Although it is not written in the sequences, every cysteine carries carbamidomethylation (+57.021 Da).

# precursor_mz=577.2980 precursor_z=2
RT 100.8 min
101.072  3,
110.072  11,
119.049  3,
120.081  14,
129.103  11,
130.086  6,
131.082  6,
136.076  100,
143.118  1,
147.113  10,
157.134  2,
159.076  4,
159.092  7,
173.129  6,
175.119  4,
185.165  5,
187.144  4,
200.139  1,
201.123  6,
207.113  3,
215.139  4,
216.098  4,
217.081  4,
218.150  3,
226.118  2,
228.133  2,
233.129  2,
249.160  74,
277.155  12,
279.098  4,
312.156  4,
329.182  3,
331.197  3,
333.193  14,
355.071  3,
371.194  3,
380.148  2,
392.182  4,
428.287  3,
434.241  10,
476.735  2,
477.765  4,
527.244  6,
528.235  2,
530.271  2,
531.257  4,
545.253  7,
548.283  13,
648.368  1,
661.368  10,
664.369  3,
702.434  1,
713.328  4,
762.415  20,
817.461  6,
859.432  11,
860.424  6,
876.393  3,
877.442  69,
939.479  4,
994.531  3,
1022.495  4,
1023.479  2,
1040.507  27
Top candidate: LYDTLNTWK
Estimated probability: 99%
Formula: C54H80N12O16 | Mass error: -0.1 ppm | Backbone bonds with an ion: 8 of 8 | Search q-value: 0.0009 | Measured neutral mass: 1152.581 Da | Cleavage: one end was not made by the enzyme | Order not shown by the fragments: none
Peak labels:
* 136.076 = Y immonium
* 249.160 = a2
* 877.442 = y7
* 1040.507 = y8
* 762.415 = y6
* 333.193 = y2
* 548.283 = y4
* 277.155 = b2
* 129.103 = y1-18
* 859.432 = y7-18
* 147.113 = y1
* 434.241 = y3
* 661.368 = y5
* 159.092 = W immonium
* 860.424 = y7-17
* 130.086 = y1-17
* 187.144 = int(TL-28)
* 216.098 = int(NT)
* 531.257 = y4-17
* 215.139 = int(TL)
* 392.182 = b3
* 279.098 = int(YD)
* 217.081 = int(DT)
* 1022.495 = y8-18
* 329.182 = int(TLN)
* 380.148 = int(YDT)
* 530.271 = y4-18
* 1023.479 = y8-17
* 228.133 = int(LN)
* 200.139 = int(LN-28)

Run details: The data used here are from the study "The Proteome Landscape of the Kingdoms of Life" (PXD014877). Sample conditions: organism: Gallus gallus; fraction: high-pH fraction 7. For digestion, trypsin was used. Spectra from Q Exactive, fragmentation method HCD.